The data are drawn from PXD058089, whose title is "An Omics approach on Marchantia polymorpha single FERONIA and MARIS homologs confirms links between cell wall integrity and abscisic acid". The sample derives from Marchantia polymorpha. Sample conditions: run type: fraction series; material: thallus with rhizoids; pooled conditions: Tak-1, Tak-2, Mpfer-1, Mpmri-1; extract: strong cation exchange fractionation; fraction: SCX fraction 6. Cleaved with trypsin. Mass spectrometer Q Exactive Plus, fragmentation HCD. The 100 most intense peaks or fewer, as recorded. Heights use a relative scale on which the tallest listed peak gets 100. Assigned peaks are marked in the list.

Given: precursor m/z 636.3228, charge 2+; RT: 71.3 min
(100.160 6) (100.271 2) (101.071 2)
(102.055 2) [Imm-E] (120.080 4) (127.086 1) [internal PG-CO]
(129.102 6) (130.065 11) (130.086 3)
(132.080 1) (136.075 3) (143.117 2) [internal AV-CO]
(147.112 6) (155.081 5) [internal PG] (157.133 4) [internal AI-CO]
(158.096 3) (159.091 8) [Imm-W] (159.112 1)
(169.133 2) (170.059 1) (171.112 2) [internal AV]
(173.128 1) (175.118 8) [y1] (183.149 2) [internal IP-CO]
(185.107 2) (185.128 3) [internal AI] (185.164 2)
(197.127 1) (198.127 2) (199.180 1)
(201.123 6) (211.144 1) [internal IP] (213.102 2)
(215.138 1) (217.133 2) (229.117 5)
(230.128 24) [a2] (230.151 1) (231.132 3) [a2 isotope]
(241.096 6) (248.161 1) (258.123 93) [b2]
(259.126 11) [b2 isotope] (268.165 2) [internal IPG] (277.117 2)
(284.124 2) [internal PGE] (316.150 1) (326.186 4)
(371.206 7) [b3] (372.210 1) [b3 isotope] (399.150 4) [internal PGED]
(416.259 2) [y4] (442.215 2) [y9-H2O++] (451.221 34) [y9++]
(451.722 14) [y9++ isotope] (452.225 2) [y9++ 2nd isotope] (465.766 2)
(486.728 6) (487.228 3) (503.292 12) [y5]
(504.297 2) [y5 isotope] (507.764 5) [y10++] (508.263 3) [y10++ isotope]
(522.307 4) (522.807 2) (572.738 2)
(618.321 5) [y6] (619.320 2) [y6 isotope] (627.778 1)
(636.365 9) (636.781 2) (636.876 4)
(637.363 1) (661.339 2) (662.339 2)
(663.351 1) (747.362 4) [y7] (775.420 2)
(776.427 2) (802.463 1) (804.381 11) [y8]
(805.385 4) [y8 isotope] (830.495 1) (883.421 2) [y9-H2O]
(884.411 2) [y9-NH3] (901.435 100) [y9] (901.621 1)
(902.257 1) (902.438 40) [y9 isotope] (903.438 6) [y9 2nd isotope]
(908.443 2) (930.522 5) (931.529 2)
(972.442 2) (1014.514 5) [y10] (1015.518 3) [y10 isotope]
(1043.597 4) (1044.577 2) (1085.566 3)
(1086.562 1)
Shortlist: {"WAIPGEDSAAVR": 0.99}
PTMs: none | Formula: C56H86N16O18 | Theoretical neutral mass: 1270.6306 Da | Intensity explained: 73% | Backbone bonds with an ion: 8 of 11 | Measured neutral mass: 1270.631 Da | Order taken from the database: W1-A2, A9-V11